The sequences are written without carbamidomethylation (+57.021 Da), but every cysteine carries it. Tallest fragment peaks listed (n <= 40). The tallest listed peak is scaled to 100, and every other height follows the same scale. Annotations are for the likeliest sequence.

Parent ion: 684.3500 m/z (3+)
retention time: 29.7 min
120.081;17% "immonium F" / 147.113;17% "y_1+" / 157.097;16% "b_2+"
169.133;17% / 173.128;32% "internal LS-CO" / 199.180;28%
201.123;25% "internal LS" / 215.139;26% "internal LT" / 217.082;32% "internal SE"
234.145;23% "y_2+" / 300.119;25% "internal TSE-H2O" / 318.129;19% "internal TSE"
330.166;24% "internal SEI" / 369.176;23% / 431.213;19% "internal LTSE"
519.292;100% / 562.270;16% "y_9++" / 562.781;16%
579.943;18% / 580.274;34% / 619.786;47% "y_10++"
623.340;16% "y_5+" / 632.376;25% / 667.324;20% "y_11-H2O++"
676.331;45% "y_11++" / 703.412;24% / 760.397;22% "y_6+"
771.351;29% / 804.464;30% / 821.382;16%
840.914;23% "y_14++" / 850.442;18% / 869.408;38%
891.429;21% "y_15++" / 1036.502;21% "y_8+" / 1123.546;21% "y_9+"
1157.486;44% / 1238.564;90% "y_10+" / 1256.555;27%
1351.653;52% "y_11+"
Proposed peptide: VGLTSEILN(+0.98)SFEHEFLSK 99%
PTMs: deamidation on N9 | Chemical formula: C93H143N21O31 | Monoisotopic mass: 2050.0259 Da | Backbone bonds with an ion: 11 of 17 | Protein: DNA polymerase alpha subunit B (POLA2, Q14181) | Protein positions: 55-72 | Neutral mass: 2050.028 Da | Stretches of unproven order: V1-G2, S5-I7, F11-E12, E14-L16

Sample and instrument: Taxon: Homo sapiens. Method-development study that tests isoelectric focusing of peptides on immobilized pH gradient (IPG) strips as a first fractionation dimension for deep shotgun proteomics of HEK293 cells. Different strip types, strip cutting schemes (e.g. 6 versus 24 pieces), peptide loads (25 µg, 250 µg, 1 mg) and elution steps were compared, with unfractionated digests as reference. Protein digestion was performed with trypsin. Fragmentation: HCD.